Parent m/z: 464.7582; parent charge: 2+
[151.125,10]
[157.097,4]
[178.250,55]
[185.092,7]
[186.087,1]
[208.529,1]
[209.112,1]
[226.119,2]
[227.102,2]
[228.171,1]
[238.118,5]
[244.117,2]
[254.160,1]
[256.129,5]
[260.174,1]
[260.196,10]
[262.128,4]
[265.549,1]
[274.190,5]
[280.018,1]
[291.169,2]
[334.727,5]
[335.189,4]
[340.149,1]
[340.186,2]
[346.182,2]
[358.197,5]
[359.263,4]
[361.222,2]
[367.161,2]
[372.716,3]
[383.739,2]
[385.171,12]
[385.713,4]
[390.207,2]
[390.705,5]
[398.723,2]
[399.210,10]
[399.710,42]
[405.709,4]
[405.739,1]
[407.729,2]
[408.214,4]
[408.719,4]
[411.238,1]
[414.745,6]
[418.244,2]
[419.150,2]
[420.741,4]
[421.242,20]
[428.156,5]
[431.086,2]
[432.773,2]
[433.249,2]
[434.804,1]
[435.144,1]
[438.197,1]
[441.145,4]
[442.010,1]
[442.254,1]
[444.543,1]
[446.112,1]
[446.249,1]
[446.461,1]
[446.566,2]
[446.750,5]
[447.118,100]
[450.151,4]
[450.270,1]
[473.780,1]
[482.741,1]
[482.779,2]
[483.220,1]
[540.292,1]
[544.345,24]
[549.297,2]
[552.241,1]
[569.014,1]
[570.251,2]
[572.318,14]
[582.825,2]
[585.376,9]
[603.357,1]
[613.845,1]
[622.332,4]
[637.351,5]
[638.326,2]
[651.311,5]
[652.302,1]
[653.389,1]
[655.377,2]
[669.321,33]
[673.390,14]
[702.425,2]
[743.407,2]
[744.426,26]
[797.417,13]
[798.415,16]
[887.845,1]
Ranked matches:
1. SPAEGQVKL: confident, 99%
Elemental formula: C40H69N11O14 | Share of listed intensity explained: 34% | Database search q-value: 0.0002 | From protein: ETS-related transcription factor Elf-4 (ELF4, Q99607) | Protein's organism: Homo sapiens | Residues whose order the peaks leave open: G5-Q6
What each peak is: a2 at 157.097; b2 at 185.092; b3-H2O at 238.118; b3 at 256.129; y2 at 260.196; y3 at 359.263; b4-H2O at 367.161; y7++ at 372.716; b4 at 385.171; b8-H2O++ at 390.207; b8++ at 399.210; y8++ at 421.242; int(PAEGQ) at 483.220; y5 at 544.345; b6-H2O at 552.241; b6 at 570.251; b7-H2O at 651.311; y6-H2O at 655.377; b7 at 669.321; y6 at 673.390; y7 at 744.426; b8 at 797.417

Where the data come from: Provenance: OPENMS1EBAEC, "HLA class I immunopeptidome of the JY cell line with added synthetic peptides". Organism: Homo sapiens. Enzyme field: none; sample not digested. Ions fragmented via CID.